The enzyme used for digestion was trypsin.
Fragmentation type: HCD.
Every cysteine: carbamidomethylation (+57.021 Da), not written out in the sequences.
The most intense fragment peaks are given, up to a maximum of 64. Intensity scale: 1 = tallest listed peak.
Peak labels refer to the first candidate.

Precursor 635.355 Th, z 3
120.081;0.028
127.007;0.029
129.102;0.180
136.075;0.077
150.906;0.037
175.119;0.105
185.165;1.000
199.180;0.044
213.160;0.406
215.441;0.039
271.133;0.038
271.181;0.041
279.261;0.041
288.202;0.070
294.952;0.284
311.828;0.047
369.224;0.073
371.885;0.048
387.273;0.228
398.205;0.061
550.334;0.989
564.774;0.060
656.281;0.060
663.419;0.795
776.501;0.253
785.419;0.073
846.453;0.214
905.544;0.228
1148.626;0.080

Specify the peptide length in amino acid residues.
Residue count: 16.

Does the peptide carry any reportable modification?
Modifications to report: none.

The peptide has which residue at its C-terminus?
Arginine, R.

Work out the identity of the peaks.
175.119 is y1; 288.202 is y2; 387.273 is y3; 550.334 is y4; 663.419 is y5; 776.501 is y6; 905.544 is y7; 1148.626 is y9; 846.453 is y14^2+; 213.160 is b2; 564.774 is b10^2+; 185.165 is a2; 136.075 is Imm-Y

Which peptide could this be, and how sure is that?
VLSEKAQNEEILYVLR, very high, 99%

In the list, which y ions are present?
y1, y2, y3, y4, y5, y6, y7, y9 and y14.

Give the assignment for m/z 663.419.
mz=663.419; ion=y5; description=the last 5 residues (LYVLR), charge 1+

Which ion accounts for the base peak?
The peak at m/z 185.165 is a2: the first 2 residues (VL), charge 1+, minus CO.